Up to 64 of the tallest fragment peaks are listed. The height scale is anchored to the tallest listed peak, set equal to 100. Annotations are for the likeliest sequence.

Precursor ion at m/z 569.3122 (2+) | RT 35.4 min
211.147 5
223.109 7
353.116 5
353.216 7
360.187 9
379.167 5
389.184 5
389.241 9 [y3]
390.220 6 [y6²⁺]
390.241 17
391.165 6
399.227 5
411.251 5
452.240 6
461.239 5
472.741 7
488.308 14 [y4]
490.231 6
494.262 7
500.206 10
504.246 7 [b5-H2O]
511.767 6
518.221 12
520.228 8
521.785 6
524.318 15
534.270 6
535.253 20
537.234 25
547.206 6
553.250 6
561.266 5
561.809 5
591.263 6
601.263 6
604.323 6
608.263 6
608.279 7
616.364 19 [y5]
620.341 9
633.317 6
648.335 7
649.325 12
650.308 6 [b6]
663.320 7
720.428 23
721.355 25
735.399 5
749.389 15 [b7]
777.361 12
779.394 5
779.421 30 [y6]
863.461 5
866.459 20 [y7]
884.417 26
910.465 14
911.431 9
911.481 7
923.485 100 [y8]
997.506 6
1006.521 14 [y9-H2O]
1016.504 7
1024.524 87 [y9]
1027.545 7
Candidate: LTGSYQVLEK
Confidence in the match: very high, 99%
Other candidates: none found
Modifications: none | Cleavages seen: 7 of 9 | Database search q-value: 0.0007 | From protein: Arf-GAP with GTPase, ANK repeat and PH domain-containing protein 2 (AGAP2, Q99490) | Protein positions: 427-436 | Taxon: Homo sapiens | Observed mass: 1136.610 Da | Termini: one end was not made by the enzyme

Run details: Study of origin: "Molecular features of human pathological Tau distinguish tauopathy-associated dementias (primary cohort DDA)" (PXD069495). The sample material stems from Homo sapiens. Sample conditions: material: cerebral cortex; clinical group: chronic traumatic encephalopathy; extract: sarkosyl-insoluble fraction. The sample was digested using trypsin. The instrument was timsTOF Pro.